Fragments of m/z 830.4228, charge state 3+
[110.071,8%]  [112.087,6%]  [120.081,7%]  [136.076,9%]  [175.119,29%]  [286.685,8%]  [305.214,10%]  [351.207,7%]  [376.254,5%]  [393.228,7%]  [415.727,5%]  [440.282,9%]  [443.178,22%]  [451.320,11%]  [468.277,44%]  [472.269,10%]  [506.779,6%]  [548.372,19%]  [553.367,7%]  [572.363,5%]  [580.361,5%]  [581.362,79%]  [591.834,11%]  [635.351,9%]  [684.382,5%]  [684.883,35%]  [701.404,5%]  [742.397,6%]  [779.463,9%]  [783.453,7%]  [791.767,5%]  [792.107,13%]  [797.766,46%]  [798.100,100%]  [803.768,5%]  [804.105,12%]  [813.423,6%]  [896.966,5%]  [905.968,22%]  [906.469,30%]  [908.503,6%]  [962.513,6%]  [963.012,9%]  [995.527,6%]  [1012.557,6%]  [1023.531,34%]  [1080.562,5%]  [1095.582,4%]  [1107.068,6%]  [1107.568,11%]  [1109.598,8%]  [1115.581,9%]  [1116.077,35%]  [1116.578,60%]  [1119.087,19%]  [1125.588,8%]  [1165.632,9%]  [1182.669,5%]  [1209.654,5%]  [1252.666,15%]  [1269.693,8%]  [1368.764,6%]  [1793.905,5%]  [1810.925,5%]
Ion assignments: imm(R-NH3) 112.087 | imm(Y) 136.076 | y1 175.119 | y4++ 286.685 | whole tag 305.214 | y5++ 351.207 | y6++ 415.727 | a1 440.282 | int PTED 443.178 | b1 468.277 | y7++ 472.269 | y8-H3PO4++ 506.779 | a2 553.367 | y4 572.363 | b2 581.362 | y10-H3PO4++ 591.834 | y11-H3PO4++ 635.351 | y5-NH3 684.382 | y12-H3PO4++ 684.883 | y5 701.404 | y13-H3PO4++ 742.397 | b4 779.463 | precursor-H3PO4+++ 797.766 | precursor-H3PO4+++ iso1 798.100 | y6-NH3 813.423 | y16-H3PO4++ 905.968 | y16-H3PO4++ iso1 906.469 | b5 908.503 | y17-H3PO4++ 962.513 | y17-H3PO4++ iso1 963.012 | y8-H3PO4 1012.557 | b6 1023.531 | y10-H3PO4 1182.669 | y11-H3PO4 1269.693 | y12-H3PO4 1368.764 | y16-H3PO4 1810.925
ID: (+304.21)-YIPTEDVSGLS(+79.97)LEEQLRR
Confidence: confident
Precursor mass error: -2.8 ppm; Explained intensity: 66%; Cleavages seen: 10 of 17; Stretches of unproven order: P3-T4, V7-S11, Q15-R17

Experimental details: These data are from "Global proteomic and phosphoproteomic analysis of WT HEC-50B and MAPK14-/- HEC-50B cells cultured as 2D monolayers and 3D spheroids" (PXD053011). Organism(s): Homo sapiens. Conditions of this sample: strain: HEC-50B; material: cells; time: 12 days culture; extract: phosphopeptides (Fe-NTA enrichment); mixed conditions: wild type and MAPK14 knockout, 2D monolayer and 3D spheroid; fraction: 1. The protease used was trypsin. Mass spectrometer Orbitrap Exploris 480, fragmentation HCD.